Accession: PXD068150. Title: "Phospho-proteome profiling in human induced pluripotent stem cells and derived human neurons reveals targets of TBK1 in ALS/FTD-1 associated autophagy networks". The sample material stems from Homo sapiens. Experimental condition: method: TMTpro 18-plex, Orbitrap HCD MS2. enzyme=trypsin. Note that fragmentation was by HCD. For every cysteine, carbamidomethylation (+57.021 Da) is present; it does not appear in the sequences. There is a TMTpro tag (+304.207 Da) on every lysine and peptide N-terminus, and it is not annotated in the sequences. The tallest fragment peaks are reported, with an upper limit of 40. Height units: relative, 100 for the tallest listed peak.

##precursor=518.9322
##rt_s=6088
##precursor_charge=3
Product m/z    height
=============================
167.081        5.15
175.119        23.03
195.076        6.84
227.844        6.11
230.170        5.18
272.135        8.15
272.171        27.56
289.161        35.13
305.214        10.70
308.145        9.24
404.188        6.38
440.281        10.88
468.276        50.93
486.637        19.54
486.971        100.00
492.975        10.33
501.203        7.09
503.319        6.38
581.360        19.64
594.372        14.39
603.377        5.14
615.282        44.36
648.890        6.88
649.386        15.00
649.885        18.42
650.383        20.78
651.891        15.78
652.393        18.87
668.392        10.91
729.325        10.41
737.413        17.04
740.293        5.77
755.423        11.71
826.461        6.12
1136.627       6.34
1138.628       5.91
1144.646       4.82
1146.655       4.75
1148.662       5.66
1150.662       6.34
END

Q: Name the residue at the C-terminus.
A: Arginine (R)

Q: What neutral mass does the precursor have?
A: In daltons, 1553.775, from (m/z − 1.00728) × 3.

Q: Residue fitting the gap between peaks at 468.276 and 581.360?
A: Gap of 113.084 observed, consistent with residue mass 113.084 for leucine or isoleucine (L/I).

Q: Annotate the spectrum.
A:
mz,ion
175.119,y1 +R
289.161,y2 +N
404.188,y3 +D
615.282,y5 +PN
308.145,y5^2+
729.325,y6 +N
468.276,b1 +Y
581.360,b2 +L
668.392,b3 +S
755.423,b4 +S
826.461,b5 +A
272.135,y2-NH3
501.203,y4-NH3
650.383,b3-H2O
737.413,b4-H2O
440.281,a1
305.214,cleaved tag

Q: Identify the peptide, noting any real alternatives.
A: YLSSANPNDNR
Match confidence: confident, 99%

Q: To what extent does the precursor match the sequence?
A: The expected m/z is 518.9326, making the error -0.7 ppm.